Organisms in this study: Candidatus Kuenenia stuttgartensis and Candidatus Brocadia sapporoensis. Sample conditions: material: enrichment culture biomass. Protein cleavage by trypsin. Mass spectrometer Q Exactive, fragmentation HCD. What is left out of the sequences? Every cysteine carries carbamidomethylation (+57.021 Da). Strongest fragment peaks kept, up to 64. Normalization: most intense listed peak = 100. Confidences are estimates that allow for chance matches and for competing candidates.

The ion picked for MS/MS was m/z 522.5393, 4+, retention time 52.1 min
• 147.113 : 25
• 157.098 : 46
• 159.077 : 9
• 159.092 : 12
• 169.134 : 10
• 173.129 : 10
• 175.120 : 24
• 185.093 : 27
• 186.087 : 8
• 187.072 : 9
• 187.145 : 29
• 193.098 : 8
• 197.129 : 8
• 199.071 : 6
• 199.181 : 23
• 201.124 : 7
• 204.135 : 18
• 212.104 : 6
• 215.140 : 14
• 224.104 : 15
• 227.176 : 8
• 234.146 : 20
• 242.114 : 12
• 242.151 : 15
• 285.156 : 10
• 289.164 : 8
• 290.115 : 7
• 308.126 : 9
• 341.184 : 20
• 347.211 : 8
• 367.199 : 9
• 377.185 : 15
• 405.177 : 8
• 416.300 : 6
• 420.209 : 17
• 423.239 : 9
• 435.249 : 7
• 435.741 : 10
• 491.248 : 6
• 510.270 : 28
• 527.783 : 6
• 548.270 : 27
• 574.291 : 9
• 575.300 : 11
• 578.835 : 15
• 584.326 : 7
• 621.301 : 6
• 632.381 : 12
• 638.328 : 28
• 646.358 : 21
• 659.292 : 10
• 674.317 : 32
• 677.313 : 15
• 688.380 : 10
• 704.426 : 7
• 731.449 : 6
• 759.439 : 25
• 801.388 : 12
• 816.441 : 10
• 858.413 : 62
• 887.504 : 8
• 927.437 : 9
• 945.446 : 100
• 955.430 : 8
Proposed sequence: KIEIDKENTIIIEGAGESK
Certainty: probable
Modifications: none
Elemental formula: C90H155N23O33
Calculated mass: 2086.1158 Da
Share of listed intensity explained: 11%
Cleavages seen: 6 of 18
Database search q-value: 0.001
Observed mass: 2086.128 Da
Order taken from the database: K1-I12, G16-E17
Fragment ions:
• 147.113 : 25 y1
• 157.098 : 46 ?
• 159.077 : 9 ?
• 159.092 : 12 ?
• 169.134 : 10 ?
• 173.129 : 10 ?
• 175.120 : 24 ?
• 185.093 : 27 ?
• 186.087 : 8 ?
• 187.072 : 9 ?
• 187.145 : 29 ?
• 193.098 : 8 ?
• 197.129 : 8 ?
• 199.071 : 6 ?
• 199.181 : 23 ?
• 201.124 : 7 ?
• 204.135 : 18 ?
• 212.104 : 6 ?
• 215.140 : 14 ?
• 224.104 : 15 ?
• 227.176 : 8 ?
• 234.146 : 20 y2
• 242.114 : 12 ?
• 242.151 : 15 ?
• 285.156 : 10 ?
• 289.164 : 8 ?
• 290.115 : 7 ?
• 308.126 : 9 ?
• 341.184 : 20 ?
• 347.211 : 8 ?
• 367.199 : 9 ?
• 377.185 : 15 ?
• 405.177 : 8 ?
• 416.300 : 6 ?
• 420.209 : 17 y4
• 423.239 : 9 ?
• 435.249 : 7 ?
• 435.741 : 10 ?
• 491.248 : 6 y5
• 510.270 : 28 ?
• 527.783 : 6 ?
• 548.270 : 27 y6
• 574.291 : 9 ?
• 575.300 : 11 ?
• 578.835 : 15 ?
• 584.326 : 7 ?
• 621.301 : 6 ?
• 632.381 : 12 ?
• 638.328 : 28 ?
• 646.358 : 21 ?
• 659.292 : 10 ?
• 674.317 : 32 ?
• 677.313 : 15 y7
• 688.380 : 10 ?
• 704.426 : 7 ?
• 731.449 : 6 ?
• 759.439 : 25 ?
• 801.388 : 12 ?
• 816.441 : 10 ?
• 858.413 : 62 ?
• 887.504 : 8 ?
• 927.437 : 9 ?
• 945.446 : 100 ?
• 955.430 : 8 ?